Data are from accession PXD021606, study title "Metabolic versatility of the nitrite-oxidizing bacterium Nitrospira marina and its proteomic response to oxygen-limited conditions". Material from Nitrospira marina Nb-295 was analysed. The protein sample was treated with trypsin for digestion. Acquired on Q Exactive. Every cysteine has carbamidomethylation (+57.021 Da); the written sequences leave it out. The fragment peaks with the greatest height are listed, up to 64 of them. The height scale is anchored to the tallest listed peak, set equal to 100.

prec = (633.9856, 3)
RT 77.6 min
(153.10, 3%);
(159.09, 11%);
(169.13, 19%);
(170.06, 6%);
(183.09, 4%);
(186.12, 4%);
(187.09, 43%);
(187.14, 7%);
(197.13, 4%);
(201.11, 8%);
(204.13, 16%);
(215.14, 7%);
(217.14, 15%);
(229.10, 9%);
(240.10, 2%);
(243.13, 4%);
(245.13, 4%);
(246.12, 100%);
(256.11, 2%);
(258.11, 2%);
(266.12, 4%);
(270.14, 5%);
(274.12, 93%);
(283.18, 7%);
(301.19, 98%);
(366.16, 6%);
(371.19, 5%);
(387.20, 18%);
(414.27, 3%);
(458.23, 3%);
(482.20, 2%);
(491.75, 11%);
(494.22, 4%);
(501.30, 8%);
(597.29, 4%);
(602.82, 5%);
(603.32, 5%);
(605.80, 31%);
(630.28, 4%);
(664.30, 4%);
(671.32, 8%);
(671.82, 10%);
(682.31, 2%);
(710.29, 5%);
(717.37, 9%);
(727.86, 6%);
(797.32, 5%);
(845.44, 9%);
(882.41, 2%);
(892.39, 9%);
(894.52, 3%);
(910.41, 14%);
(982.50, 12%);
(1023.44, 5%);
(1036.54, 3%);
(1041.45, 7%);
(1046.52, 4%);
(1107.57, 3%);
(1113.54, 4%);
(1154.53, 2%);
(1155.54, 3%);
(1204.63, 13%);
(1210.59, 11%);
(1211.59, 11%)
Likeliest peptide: RSW[+15.9949]LMPMHQTDSLPGK, moderate; else RSWLM[+15.9949]PMHQTDSLPGK, very weak
Same sequence; the site is what is uncertain.
Observed mass: 1898.935 Da
Fragment ions, assuming the first: 159.09: imm W, 186.12: y2-H2O, 204.13: y2, 283.18: y3-H2O, 301.19: y3, 366.16: internal PMH, 414.27: y4, 482.20: internal HQTD, 491.75: y9^2, 494.22: internal PMHQ, 501.30: y5, 597.29: y11-NH3^2, 605.80: y11^2, 671.32: y12^2, 671.82: y12^2 isotope, 710.29: internal PMHQTD, 717.37: y7, 727.86: y13^2, 845.44: y8, 982.50: y9, 1113.54: y10, 1210.59: y11, 1211.59: y11 isotope